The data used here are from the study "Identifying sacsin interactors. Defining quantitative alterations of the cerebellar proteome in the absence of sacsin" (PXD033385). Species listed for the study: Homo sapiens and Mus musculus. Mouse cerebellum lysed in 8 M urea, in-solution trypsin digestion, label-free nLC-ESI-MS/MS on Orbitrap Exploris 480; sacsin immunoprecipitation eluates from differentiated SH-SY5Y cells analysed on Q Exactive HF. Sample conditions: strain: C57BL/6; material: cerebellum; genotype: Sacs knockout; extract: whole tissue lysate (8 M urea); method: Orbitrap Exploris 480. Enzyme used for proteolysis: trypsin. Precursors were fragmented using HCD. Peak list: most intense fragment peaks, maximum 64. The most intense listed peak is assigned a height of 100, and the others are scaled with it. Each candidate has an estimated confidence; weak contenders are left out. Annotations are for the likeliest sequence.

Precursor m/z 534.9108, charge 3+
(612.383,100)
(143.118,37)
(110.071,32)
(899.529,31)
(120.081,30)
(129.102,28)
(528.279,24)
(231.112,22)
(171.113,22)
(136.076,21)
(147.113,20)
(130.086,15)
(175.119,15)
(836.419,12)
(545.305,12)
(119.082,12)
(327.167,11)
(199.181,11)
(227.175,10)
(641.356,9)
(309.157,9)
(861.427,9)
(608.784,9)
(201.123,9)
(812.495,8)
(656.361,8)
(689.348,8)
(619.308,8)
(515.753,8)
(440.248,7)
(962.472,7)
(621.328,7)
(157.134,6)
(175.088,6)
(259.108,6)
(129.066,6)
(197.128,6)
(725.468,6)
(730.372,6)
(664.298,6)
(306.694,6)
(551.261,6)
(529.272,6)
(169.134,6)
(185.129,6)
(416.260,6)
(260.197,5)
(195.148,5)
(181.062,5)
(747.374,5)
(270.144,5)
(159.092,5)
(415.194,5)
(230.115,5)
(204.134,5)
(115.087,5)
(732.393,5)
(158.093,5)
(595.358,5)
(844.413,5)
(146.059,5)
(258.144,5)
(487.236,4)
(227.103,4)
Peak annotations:
ion	m/z
y1	147.113
y2	260.197
y6	689.348
y7	836.419
y9^2+	515.753
y11^2+	608.784
b2	259.108
y1-H2O	129.102
y1-NH3	130.086
y12-NH3^2+	664.298
a2	231.112
Imm-H	110.071
Imm-F	120.081
Leading candidate: [Gln->pyro-Glu]-QFQDAGHFDAENIK
Est. probability: 99%
Chemical formula: C71H99N19O24 | Precursor error: -0.3 ppm | Matched intensity: 27% | Cleavages seen: 7 of 13 | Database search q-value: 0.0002 | Observed mass: 1601.711 Da | Residues the ladder does not order: Q1-F2, D4-A5, G6-H7, D9-N12
Probably co-isolated: GISSIPINLR [z=2] - b2 171.113, y1 175.119, b3 258.144, y5 612.383, y6 725.468, y7 812.495, y8 899.529